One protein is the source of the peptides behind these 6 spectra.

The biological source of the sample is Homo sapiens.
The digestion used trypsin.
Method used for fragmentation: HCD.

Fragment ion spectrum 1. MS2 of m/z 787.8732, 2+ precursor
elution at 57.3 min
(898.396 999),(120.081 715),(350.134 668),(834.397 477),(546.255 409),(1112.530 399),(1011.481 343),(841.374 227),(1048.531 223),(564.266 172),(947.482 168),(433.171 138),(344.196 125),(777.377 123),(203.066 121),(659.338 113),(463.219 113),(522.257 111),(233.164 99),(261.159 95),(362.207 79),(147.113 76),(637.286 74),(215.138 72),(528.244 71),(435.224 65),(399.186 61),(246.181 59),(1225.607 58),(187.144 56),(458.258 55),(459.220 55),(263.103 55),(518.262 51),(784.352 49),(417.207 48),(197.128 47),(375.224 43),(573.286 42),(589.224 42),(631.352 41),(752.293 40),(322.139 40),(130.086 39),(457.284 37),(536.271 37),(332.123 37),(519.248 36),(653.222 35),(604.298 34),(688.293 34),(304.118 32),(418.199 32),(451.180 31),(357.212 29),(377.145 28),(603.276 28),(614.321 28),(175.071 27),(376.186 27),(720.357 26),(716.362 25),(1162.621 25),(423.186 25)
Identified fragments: 147.113 -> y1 +K | 246.181 -> y2 +V | 375.224 -> y3 +E | 522.257 -> y4 +M(+15.99) | 637.286 -> y5 +D | 784.352 -> y6 +F | 841.374 -> y7 +G | 898.396 -> y8 +G | 1011.481 -> y9 +I | 1112.530 -> y10 +T | 1225.607 -> y11 +L | 203.066 -> b2 +SD | 350.134 -> b3 +F | 463.219 -> b4 +L | 564.266 -> b5 +T | 130.086 -> y1-NH3 | 357.212 -> y3-H2O | 458.258 -> y4-CH4SO | 573.286 -> y5-CH4SO | 720.357 -> y6-CH4SO | 777.377 -> y7-CH4SO | 834.397 -> y8-CH4SO | 947.482 -> y9-CH4SO | 1048.531 -> y10-CH4SO | 332.123 -> b3-H2O | 546.255 -> b5-H2O | 659.338 -> b6-H2O | 716.362 -> b7-H2O | 175.071 -> a2 | 322.139 -> a3 | 435.224 -> a4 | 536.271 -> a5 | 187.144 -> internal LT-CO | 197.128 -> internal LT-H2O | 215.138 -> internal LT | 233.164 -> internal FL-CO | 261.159 -> internal FL | 263.103 -> internal DF | 344.196 -> internal FLT-H2O | 362.207 -> internal FLT | 376.186 -> internal DFL | 377.145 -> internal GGFD | 120.081 -> F immonium
Possible sequences:
#1 SDFLTIGGFDM(+15.99)EVK [0.99]

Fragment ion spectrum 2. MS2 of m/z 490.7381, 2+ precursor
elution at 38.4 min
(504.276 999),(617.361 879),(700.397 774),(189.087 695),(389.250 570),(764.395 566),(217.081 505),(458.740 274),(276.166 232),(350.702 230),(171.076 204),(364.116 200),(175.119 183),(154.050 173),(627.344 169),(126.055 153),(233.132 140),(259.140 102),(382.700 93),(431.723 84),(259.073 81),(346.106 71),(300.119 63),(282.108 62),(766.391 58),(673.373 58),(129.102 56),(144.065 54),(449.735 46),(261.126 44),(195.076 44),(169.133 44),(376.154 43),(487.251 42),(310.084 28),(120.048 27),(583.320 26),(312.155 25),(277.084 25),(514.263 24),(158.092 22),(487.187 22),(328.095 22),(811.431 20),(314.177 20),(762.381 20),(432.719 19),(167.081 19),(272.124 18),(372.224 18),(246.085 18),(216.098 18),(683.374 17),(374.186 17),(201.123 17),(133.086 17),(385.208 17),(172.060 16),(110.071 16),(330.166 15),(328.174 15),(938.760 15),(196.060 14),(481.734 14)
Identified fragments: 175.119 -> y1 +R | 276.166 -> y2 +T | 389.250 -> y3 +I | 504.276 -> y4 +D | 617.361 -> y5 +I | 764.395 -> y6 +M(+15.99) | 382.700 -> y6 2+ | 217.081 -> b2 +SE | 364.116 -> b3 +M(+15.99) | 158.092 -> y1-NH3 | 259.140 -> y2-NH3 | 372.224 -> y3-NH3 | 487.251 -> y4-NH3 | 700.397 -> y6-CH4SO | 350.702 -> y6-CH4SO 2+ | 374.186 -> y6-NH3 2+ | 300.119 -> b3-CH4SO | 346.106 -> b3-H2O | 189.087 -> a2 | 458.740 -> parent-CH4SO 2+ | 481.734 -> parent-H2O 2+ | 233.132 -> internal M(+15.99)I-CO | 259.073 -> internal EM(+15.99)-H2O | 261.126 -> internal M(+15.99)I | 277.084 -> internal EM(+15.99) | 312.155 -> internal DIT-H2O | 330.166 -> internal DIT | 376.154 -> internal M(+15.99)ID
Possible sequences:
#1 SEM(+15.99)IDITR [0.99]

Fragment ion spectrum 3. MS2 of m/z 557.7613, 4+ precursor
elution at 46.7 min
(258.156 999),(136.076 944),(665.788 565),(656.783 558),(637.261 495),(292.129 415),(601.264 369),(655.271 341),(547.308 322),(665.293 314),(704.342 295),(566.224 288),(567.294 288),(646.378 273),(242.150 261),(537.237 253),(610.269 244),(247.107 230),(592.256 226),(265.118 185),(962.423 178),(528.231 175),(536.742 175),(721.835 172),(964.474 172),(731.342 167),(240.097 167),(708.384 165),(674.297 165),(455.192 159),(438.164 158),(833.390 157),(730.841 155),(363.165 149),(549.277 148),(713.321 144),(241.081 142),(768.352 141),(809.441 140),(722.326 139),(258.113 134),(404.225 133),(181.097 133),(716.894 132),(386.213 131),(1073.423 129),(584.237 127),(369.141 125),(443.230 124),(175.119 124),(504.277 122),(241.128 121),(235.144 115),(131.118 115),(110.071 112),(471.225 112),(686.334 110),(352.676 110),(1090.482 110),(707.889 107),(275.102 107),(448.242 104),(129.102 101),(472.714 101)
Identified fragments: 175.119 -> y1 +R | 404.225 -> y3 +QT | 567.294 -> y4 +Y | 704.342 -> y5 +H | 352.676 -> y5 2+ | 833.390 -> y6 +E | 962.423 -> y7 +E | 1090.482 -> y8 +Q | 610.269 -> y9 2+ +E | 674.297 -> y10 2+ +Q | 730.841 -> y11 2+ +L | 584.237 -> b4 | 655.271 -> b5 +A | 768.352 -> b6 +L | 258.156 -> y2-H2O | 386.213 -> y3-H2O | 549.277 -> y4-H2O | 686.334 -> y5-H2O | 472.714 -> y7-H2O 2+ | 536.742 -> y8-H2O 2+ | 537.237 -> y8-NH3 2+ | 601.264 -> y9-H2O 2+ | 665.293 -> y10-H2O 2+ | 665.788 -> y10-NH3 2+ | 721.835 -> y11-H2O 2+ | 722.326 -> y11-NH3 2+ | 275.102 -> b2-H2O | 438.164 -> b3-H2O | 566.224 -> b4-H2O | 637.261 -> b5-H2O | 265.118 -> a2 | 242.150 -> internal LQ | 292.129 -> internal YQ | 363.165 -> internal YQA | 455.192 -> internal YYQ | 110.071 -> H immonium | 136.076 -> Y immonium | 731.342 -> y11 2+ iso1
Possible sequences:
#1 EYYQALLQEQEEHYQTR [0.99]

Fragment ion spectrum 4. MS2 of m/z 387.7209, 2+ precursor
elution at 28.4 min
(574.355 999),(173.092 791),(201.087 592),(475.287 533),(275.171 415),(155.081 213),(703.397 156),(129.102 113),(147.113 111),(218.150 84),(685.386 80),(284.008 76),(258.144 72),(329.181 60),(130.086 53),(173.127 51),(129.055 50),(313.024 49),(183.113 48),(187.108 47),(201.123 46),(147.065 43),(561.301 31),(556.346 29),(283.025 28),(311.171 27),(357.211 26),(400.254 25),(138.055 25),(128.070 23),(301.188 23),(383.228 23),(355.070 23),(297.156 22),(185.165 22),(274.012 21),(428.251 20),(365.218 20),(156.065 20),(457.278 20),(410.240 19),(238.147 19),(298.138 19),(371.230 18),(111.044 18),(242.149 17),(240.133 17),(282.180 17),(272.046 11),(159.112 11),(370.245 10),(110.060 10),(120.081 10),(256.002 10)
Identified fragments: 147.113 -> y1 +K | 218.150 -> y2 +A | 275.171 -> y3 +G | 475.287 -> y5 +SI | 238.147 -> y5 2+ | 574.355 -> y6 +V | 703.397 -> y7 +E | 201.087 -> b2 +AE | 129.102 -> y1-H2O | 130.086 -> y1-NH3 | 201.123 -> y2-NH3 | 258.144 -> y3-NH3 | 370.245 -> y4-H2O | 371.230 -> y4-NH3 | 457.278 -> y5-H2O | 556.346 -> y6-H2O | 685.386 -> y7-H2O | 173.092 -> a2 | 159.112 -> internal VS-CO | 187.108 -> internal VS | 242.149 -> internal IGA | 329.181 -> internal SIGA | 357.211 -> internal VSIG
Possible sequences:
#1 AEVSIGAK [0.99]

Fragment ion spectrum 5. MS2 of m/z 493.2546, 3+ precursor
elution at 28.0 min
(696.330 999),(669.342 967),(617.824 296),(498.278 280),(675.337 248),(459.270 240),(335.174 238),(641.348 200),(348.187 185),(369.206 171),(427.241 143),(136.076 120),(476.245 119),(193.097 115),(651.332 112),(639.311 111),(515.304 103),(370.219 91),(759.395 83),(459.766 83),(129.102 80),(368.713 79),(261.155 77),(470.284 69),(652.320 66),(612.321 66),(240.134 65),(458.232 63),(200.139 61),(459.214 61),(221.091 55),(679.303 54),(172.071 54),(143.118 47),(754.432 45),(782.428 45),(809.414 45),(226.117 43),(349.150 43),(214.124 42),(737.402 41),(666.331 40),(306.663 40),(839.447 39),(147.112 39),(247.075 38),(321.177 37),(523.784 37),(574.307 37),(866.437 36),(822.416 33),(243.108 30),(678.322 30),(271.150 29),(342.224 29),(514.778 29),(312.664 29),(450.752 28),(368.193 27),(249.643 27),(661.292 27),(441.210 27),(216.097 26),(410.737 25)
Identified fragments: 147.112 -> y1 +K | 261.155 -> y2 +N | 348.187 -> y3 +S | 476.245 -> y4 +Q | 639.311 -> y5 +Y | 696.330 -> y6 +G | 809.414 -> y7 +I | 866.437 -> y8 +G | 271.150 -> b2 +RN | 370.219 -> b3 +V | 427.241 -> b4 +G | 214.124 -> b4 2+ | 498.278 -> b5 +A | 249.643 -> b5 2+ | 612.321 -> b6 +N | 306.663 -> b6 2+ | 669.342 -> b7 +G | 335.174 -> b7 2+ | 782.428 -> b8 +I | 839.447 -> b9 +G | 666.331 -> b13 2+ | 129.102 -> y1-H2O | 458.232 -> y4-H2O | 678.322 -> y6-H2O | 679.303 -> y6-NH3 | 651.332 -> b7-H2O | 652.320 -> b7-NH3 | 822.416 -> b9-NH3 | 342.224 -> a3 | 470.284 -> a5 | 641.348 -> a7 | 754.432 -> a8 | 172.071 -> internal NG | 193.097 -> internal GY-CO | 216.097 -> internal QS | 221.091 -> internal GY | 243.108 -> internal GAN | 349.150 -> internal GYQ | 136.076 -> Y immonium
Possible sequences:
#1 RNVGANGIGYQSNK [0.99]

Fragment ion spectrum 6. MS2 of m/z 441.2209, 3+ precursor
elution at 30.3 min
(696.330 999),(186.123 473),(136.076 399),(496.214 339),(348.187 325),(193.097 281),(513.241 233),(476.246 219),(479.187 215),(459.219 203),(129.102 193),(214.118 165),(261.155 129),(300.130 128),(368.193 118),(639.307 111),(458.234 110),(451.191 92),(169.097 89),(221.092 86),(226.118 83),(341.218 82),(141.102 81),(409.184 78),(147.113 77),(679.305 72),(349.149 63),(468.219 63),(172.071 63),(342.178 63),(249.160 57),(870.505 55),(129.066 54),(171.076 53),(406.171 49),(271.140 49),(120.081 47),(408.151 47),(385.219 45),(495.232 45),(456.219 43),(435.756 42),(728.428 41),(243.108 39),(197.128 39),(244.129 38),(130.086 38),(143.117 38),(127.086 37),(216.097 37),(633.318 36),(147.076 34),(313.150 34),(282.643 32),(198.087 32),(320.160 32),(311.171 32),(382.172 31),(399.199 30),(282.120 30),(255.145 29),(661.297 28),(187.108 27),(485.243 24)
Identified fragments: 147.113 -> y1 +K | 261.155 -> y2 +N | 348.187 -> y3 +S | 476.246 -> y4 +Q | 639.307 -> y5 +Y | 320.160 -> y5 2+ | 696.330 -> y6 +G | 214.118 -> b2 +NV | 271.140 -> b3 +G | 342.178 -> b4 +A | 456.219 -> b5 +N | 513.241 -> b6 +G | 129.102 -> y1-H2O | 130.086 -> y1-NH3 | 244.129 -> y2-NH3 | 458.234 -> y4-H2O | 459.219 -> y4-NH3 | 679.305 -> y6-NH3 | 495.232 -> b6-H2O | 496.214 -> b6-NH3 | 186.123 -> a2 | 485.243 -> a6 | 129.066 -> internal GA | 172.071 -> internal NG | 193.097 -> internal GY-CO | 198.087 -> internal QS-H2O | 216.097 -> internal QS | 221.092 -> internal GY | 243.108 -> internal GAN | 300.130 -> internal GANG | 349.149 -> internal GYQ | 136.076 -> Y immonium
Possible sequences:
#1 NVGANGIGYQSNK [0.99]

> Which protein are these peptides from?
Chondroitin sulfate N-acetylgalactosaminyltransferase 2 (CSGALNACT2, Q8N6G5).

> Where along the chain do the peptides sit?
EYYQALLQEQEEHYQTR (55-71), RNVGANGIGYQSNK (100-113), NVGANGIGYQSNK (101-113), AEVSIGAK (131-138), SEMIDITR (262-269), SDFLTIGGFDMEVK (440-453).

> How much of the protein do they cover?
11%, that is 61 of 542 residues.